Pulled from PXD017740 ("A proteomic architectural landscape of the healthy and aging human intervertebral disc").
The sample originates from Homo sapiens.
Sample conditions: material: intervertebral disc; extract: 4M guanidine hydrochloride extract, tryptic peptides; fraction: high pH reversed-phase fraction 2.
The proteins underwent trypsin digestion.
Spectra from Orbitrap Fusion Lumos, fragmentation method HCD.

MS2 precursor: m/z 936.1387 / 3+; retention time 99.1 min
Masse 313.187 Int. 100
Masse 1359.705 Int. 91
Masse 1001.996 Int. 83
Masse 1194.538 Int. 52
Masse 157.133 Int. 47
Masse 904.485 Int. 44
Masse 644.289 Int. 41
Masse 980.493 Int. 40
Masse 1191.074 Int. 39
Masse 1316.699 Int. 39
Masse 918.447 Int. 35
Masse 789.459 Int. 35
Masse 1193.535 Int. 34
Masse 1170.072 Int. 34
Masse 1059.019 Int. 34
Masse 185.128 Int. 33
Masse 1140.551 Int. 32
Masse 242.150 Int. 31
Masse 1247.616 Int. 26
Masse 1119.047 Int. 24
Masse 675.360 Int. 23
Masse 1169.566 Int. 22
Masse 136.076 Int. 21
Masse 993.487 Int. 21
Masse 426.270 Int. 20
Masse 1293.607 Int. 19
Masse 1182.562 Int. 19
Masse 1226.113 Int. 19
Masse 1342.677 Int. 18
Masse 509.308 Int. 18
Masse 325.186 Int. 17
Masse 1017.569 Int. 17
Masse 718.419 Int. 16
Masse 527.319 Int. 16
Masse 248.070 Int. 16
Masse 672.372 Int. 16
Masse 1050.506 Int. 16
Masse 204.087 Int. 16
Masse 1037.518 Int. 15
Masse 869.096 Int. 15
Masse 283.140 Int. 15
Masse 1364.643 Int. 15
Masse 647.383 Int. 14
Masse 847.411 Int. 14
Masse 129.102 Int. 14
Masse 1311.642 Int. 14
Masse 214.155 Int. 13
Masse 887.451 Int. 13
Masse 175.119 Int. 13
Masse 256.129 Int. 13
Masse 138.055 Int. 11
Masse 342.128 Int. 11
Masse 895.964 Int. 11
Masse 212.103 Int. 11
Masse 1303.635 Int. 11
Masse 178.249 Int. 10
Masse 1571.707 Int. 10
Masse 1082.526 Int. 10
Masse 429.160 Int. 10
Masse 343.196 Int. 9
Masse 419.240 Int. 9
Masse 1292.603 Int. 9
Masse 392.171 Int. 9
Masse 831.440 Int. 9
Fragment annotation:
175.119  y1 +R
647.383  y5
718.419  y6 +A
789.459  y7 +A
904.485  y8 +D
1017.569  y9 +I
1359.705  y12 +PNM
831.440  y15++ +SSK
895.964  y16++ +E
1001.996  y18++ +PD
1059.019  y19++ +N
1140.551  y20++ +Y
1191.074  y21++ +T
1247.616  y22++ +L
1311.642  y23++ +Q
185.128  b2 +AI
313.187  b3 +Q
426.270  b4 +L
527.319  b5 +T
887.451  y8-NH3
1342.677  y12-NH3
993.487  y18-NH3++
1050.506  y19-NH3++
1182.562  y21-NH3++
509.308  b5-H2O
672.372  b6-H2O
157.133  a2
212.103  NP internal
214.155  IQ-CO internal
242.150  IQ internal
325.186  QLT-H2O internal
342.128  PDE internal
343.196  QLT internal
429.160  PDES internal
644.289  PDESSK internal
136.076  immonium Y
Peptide call: AIQLTYNPDESSKPNMIDAATLK(+43.01)SR, 0.65 or another sequence or form, 0.35
Measured neutral mass: 2805.394 Da